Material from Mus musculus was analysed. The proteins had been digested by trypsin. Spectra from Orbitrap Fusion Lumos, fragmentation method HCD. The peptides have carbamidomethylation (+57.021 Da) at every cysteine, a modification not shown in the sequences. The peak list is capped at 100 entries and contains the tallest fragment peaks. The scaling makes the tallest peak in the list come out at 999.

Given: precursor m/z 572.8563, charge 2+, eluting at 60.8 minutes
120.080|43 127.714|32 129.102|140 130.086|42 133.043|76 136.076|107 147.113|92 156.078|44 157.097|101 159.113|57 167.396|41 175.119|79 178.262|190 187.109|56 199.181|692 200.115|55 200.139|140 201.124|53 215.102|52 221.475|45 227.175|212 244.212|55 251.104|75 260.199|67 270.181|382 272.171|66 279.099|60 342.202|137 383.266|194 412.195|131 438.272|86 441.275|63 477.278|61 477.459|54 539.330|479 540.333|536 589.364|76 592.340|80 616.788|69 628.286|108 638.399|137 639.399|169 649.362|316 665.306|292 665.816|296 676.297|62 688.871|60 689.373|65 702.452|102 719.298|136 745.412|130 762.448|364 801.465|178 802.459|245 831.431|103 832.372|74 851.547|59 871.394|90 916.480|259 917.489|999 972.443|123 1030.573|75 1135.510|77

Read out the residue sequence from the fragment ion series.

The neutral mass calculated from the precursor m/z 572.8563 and charge 2+ is 1143.698 Da.

y series, reading in from the C-terminus, initial value water plus a proton (19.018):
y1 147.113: +128.095 = K
y? 592.340: +445.227 = a gap of unknown composition
y? 649.362: +57.022 = G
y? 762.448: +113.086 = L/I
MH+ minus the last y ion: 382.26 = a gap of unknown composition

b series (read from the N-terminus; start 1.007, a proton):
b? 157.097: +156.090 = a gap that may be R, or G + V (this step gives no order)
b? 270.181: +113.084 = L/I
b? 383.266: +113.085 = L/I

What the steps support is [gap 156.090]LLLG[gap 445.227]K; they leave the rest open. Mass does not tell L from I, so L stands for either.

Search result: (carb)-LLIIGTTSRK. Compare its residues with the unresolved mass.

156.090: (carb)-L, 156.090 by calculation
445.227: TTSR, 445.228 by calculation
Its calculated mass is 1143.698 Da, and the precursor gives 1143.698.

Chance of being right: 0.85
Fragment annotation:
147.113  y1
592.340  y5
649.362  y6
762.448  y7
438.272  y8²⁺
157.097  b1
270.181  b2
383.266  b3
130.086  y1-NH3
745.412  y7-NH3
129.102  a1